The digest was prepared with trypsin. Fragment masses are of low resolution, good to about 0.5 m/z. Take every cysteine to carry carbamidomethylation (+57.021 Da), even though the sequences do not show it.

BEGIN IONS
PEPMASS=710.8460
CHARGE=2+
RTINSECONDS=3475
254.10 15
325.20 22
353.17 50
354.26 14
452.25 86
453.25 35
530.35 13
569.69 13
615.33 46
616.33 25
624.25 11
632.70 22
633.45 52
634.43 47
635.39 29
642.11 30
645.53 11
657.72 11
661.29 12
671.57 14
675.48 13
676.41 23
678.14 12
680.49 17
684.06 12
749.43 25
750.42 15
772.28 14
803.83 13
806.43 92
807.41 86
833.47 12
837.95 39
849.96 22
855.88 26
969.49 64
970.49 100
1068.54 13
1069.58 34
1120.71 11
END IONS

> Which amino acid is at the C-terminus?
Residue: arginine (R).

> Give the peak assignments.
- y6, 749.43
- y7, 806.43
- y8, 969.49
- y9, 1068.54
- b2, 254.10
- b3, 353.17
- b4, 452.25
- b5, 615.33
- a3, 325.20
- b3 M+1, 354.26
- b4 M+1, 453.25
- y6 M+1, 750.42

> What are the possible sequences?
#1 (fo)-QPVVYGDPFQSR (90%)

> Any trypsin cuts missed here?
It has none.

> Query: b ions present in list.
b2, b3, b4 and b5.

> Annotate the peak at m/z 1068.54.
m/z 1068.54, ion y9, the last 9 residues (VYGDPFQSR), charge 1+.

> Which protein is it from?
Protein bassoon (Bsn, O88737, Mus musculus), residues 1752 to 1763 (not unique: other genes encoding it, 1).